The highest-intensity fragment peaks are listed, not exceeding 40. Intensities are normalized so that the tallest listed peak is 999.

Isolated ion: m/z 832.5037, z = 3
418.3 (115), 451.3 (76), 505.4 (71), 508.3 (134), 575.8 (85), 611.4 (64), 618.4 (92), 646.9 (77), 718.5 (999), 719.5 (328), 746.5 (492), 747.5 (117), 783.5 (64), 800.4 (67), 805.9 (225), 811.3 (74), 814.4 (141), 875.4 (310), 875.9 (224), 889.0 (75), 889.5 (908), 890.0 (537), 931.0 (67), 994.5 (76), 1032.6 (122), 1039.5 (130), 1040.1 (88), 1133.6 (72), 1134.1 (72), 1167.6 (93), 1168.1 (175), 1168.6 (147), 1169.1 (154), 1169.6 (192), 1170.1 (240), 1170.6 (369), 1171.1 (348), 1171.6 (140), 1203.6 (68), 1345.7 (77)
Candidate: (tmtpro)-LSLQPSSGEAAK(tmtpro)PLGK(tmtpro) (prob. 0.99)
Modified residues: a TMTpro tag on the N-terminus, a TMTpro tag on K12 and a TMTpro tag on K16
Formula: C93[13C]21H194N22[15N]6O32
Calculated mass: 2494.4941 Da
Mass error: -1.9 ppm
Matched intensity: 54%
Cleavages seen: 11 of 15
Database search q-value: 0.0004
Protein match: Pro-interleukin-16 (IL16, Q14005)
Species: Homo sapiens
Precursor neutral mass: 2494.489 Da
Residues whose order the peaks leave open: P5-S6, S7-E9, P13-L14
Fragment ions: {"y_4": 718.5, "b_12(2+)": 889.5, "b_4": 746.5, "y_4 13C": 719.5, "y_12(2+)": 875.4, "y_2": 508.3, "y_15(2+)": 1039.5, "b_4 13C": 747.5, "b_1": 418.3, "b_3": 618.4, "y_5(2+)": 575.8, "y_7(2+)": 646.9, "b_11": 1345.7, "b_14(2+)": 994.5, "y_1": 451.3, "b_2": 505.4, "b_9": 1203.6, "y_6(2+)": 611.4, "y_10(2+)": 783.5}

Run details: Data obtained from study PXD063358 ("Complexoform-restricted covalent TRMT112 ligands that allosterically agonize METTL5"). Sample organism: Homo sapiens. Sample details: strain: Ramos; material: cells; extract: streptavidin enrichment of probe-labelled proteins (protein-directed ABPP); method: TMT multiplex, MS3, Orbitrap; multiplexed conditions: DMSO or competitors FWG-1A, FWG-1B, FWG-2A, FWG-2B (50 µM, 3 h) followed by alkyne probes FWG-3A, FWG-3B, FWG-4A, FWG-4B (10 µM, 1 h); fraction: 10. Enzymatic digestion was performed using trypsin. Which fragmentation method? CID. Low-resolution MS/MS; allow 0.5 m/z on fragment masses.